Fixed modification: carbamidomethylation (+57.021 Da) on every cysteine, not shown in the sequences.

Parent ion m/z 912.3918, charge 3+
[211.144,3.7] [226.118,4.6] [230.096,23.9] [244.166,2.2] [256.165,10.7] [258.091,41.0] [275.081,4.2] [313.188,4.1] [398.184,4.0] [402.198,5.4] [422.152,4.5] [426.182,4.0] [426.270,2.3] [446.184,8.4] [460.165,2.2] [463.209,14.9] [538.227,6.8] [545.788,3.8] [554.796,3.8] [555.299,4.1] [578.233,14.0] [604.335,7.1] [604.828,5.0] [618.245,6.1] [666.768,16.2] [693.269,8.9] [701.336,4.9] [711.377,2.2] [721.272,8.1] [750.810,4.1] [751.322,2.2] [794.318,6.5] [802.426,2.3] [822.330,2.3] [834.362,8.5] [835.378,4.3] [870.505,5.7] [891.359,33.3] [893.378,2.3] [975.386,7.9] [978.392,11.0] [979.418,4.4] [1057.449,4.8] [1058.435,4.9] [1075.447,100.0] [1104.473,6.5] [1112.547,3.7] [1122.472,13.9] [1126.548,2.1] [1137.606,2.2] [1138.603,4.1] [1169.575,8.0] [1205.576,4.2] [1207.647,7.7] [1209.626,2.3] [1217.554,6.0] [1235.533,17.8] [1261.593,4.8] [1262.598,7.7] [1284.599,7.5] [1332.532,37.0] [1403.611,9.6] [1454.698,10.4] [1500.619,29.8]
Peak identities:
- y3, 463.209
- y4, 578.233
- y5, 693.269
- y6, 794.318
- y7, 891.359
- y7++, 446.184
- y8, 978.392
- y9, 1075.447
- y9++, 538.227
- y10++, 618.245
- y11, 1332.532
- y11++, 666.768
- y13, 1500.619
- y13++, 750.810
- b4, 402.198
- b7, 701.336
- b10, 975.386
- b11, 1122.472
- y9-H2O, 1057.449
- y9-NH3, 1058.435
- b11-H2O, 1104.473
- b12-H2O, 1217.554
- internal IP, 211.144
- internal PC-CO, 230.096
- internal PC, 258.091
- internal CGG, 275.081
- internal CGGF, 422.152
- internal PAPC, 426.182
- internal PAMC, 460.165
Suggested sequence: DGKTPAMCGGFIPAPCPSPTDDCQR (99%)
Calculated monoisotopic mass: 2734.1608 Da; Matched intensity: 70%; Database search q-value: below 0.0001; Protein: Uncharacterized protein (DPMN_108061, A0A9D4K816); Protein positions: 255-279; Organism: Dreissena polymorpha; Measured neutral mass: 2734.154 Da; Stretches of unproven order: D1-T4, P5-M7, C8-G10, P13-A14, C23-R25

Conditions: The sample was sourced from Dreissena polymorpha. Digestion: trypsin. The instrument in this experiment was Q Exactive.